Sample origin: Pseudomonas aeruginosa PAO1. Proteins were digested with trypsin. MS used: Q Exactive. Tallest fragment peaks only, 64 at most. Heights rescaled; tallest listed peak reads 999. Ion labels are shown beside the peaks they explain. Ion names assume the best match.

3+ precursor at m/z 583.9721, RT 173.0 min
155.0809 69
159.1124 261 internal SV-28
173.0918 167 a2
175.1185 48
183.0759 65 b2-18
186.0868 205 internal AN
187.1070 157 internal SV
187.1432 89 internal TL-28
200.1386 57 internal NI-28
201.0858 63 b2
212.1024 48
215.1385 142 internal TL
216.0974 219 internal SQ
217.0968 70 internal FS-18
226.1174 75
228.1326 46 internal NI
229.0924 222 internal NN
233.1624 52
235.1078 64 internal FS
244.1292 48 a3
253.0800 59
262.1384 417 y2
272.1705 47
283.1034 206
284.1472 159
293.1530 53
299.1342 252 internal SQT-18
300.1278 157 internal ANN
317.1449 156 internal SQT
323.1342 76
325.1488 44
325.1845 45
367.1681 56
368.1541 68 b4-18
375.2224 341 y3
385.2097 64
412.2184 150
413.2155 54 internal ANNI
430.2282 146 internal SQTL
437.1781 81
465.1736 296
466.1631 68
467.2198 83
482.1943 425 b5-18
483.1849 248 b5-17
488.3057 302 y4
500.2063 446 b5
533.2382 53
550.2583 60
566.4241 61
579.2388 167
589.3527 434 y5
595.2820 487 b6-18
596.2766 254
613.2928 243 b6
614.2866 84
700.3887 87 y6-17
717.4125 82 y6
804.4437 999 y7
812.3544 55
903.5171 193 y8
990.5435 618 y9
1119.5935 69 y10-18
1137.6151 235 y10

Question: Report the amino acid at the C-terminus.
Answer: Lysine, i.e. K.

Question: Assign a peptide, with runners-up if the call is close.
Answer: EAANNIFSVSQTLLDK
Probability correct: 0.99

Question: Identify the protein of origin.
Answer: Protein PilJ (pilJ, P42257), residues 276 to 291.